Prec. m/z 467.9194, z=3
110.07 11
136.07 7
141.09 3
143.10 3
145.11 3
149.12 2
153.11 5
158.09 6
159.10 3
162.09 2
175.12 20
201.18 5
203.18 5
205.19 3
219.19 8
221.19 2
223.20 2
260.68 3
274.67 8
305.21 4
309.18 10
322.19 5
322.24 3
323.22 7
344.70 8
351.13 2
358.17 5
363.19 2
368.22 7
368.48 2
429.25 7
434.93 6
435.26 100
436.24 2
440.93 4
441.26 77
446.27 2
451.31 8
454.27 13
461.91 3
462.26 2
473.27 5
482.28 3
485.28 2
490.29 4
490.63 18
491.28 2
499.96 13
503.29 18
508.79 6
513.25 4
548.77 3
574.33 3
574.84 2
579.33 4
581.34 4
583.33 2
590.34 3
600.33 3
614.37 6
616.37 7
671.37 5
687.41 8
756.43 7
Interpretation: (itraq8)-SRS(ph)ALGSALR (90%); (itraq8)-S(ph)RSALGSALR (5%)
The doubt is over which residue is modified.
Elemental formula: C48[13C]7H101N19[15N]O20P
Mass error: -5.7 ppm
Backbone bonds with an ion: 6 of 9
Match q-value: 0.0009
From protein: Uncharacterized protein (PHATRDRAFT_47458, B7G3F7)
Location: 415-424
Stretches of unproven order: S1-R2, S7-L9
Marked peaks for the leading candidate: {"175.12": "y1+ +R", "446.27": "y4+ +SAL", "503.29": "y5+ +G", "616.37": "y6+ +L", "687.41": "y7+ +A", "274.67": "b2++ +(itraq8)-SR", "358.17": "b3++ +S(ph)", "158.09": "y1-NH3+", "485.28": "y5-H2O+", "756.43": "y8-H3PO4+", "309.18": "b3-H3PO4++", "344.70": "b4-H3PO4++", "473.27": "b7-H3PO4++", "513.25": "b7-H2O++", "508.79": "b8-H3PO4++", "548.77": "b8-H2O++", "435.26": "p-H3PO4+++", "461.91": "p-H2O+++"}

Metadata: Taxon: Phaeodactylum tricornutum. Sample details: material: cells. Enzyme used for proteolysis: trypsin. Acquisition was done on LTQ Orbitrap Velos.